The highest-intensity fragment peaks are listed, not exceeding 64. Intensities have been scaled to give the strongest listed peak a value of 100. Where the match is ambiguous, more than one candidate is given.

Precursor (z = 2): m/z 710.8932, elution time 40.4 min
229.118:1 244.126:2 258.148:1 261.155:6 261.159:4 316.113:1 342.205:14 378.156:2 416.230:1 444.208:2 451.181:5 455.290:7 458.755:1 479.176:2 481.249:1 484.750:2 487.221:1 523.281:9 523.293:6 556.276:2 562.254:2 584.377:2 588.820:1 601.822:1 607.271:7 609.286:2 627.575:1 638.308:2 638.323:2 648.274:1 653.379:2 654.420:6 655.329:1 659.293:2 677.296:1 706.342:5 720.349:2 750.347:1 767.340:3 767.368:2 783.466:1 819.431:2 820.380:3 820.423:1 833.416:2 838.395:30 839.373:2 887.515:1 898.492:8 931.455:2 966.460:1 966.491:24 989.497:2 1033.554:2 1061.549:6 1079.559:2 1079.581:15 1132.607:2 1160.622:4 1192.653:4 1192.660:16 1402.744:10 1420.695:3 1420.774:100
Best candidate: DLLLKAEDYVNK
Assignment confidence: confident, 99%
Precursor error: +7.7 ppm
Intensity explained: 73%
Bond coverage: 10 of 11
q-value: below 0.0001
Protein: Valine--tRNA ligase (valS, A0A3M7L923)
Residues: 328-339
Precursor neutral mass: 1419.772 Da
Interpreted peaks: precursor 1420.774; y7 838.395; y8 966.491; y10 1192.660; y9 1079.581; b3 342.205; b8 898.492; b4 455.290; y4 523.293; y2 261.155; b9 1061.549; b6 654.420; b10 1160.622; y7-H2O 820.380; y6 767.368; internal-KAED 444.208; y11++ 653.379; internal-AEDY 479.176; y5 638.308; a9 1033.554; y2-NH3 244.126; b7 783.466; internal-AED 316.113; b2 229.118

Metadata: Derived from Chryseobacterium nematophagum. Sample details: material: culture supernatant (secreted proteins); time: overnight culture; extract: TCA precipitation. The enzyme used for digestion was trypsin. Tandem mass spectra were obtained on timsTOF HT.